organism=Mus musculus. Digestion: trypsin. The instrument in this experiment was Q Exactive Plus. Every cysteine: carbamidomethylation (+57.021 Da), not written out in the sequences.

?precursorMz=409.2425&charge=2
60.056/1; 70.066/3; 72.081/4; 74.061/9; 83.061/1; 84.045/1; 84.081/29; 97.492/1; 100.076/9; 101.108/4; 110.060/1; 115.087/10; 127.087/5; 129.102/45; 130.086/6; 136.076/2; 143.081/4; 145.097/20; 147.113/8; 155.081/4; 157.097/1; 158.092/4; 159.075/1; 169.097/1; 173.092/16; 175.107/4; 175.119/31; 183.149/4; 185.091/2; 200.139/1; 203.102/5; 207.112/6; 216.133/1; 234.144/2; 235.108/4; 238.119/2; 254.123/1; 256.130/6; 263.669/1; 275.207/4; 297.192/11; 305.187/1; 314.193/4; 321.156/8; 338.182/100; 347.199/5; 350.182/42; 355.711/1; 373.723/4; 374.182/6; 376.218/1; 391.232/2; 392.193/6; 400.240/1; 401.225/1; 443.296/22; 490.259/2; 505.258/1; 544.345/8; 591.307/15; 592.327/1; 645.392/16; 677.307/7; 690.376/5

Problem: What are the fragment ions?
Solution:
* 147.113 = y1 +K
* 275.207 = y2 +K
* 443.296 = y4 +PA
* 544.345 = y5 +T
* 645.392 = y6 +T
* 373.723 = y7++ +T
* 173.092 = b2 +AT
* 129.102 = y1-H2O
* 130.086 = y1-NH3
* 263.669 = y5-H2O++
* 314.193 = y6-H2O++
* 155.081 = b2-H2O
* 256.130 = b3-H2O
* 145.097 = a2
* 400.240 = parent-H2O++
* 297.192 = int(PAK)
* 70.066 = imm. P
* 74.061 = imm. T
* 84.081 = imm. K-NH3
* 101.108 = imm. K

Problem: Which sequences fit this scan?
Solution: ATTTPAKK
Reliability: very strong

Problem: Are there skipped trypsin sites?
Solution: missed=1; after K7.

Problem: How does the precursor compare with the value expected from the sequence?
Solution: Taking 409.2425 as the calculated m/z, the error equals -0.1 ppm.

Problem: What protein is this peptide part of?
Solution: Nucleolin (Ncl, P09405), residues 56 to 63.

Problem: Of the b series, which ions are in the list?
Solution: b2.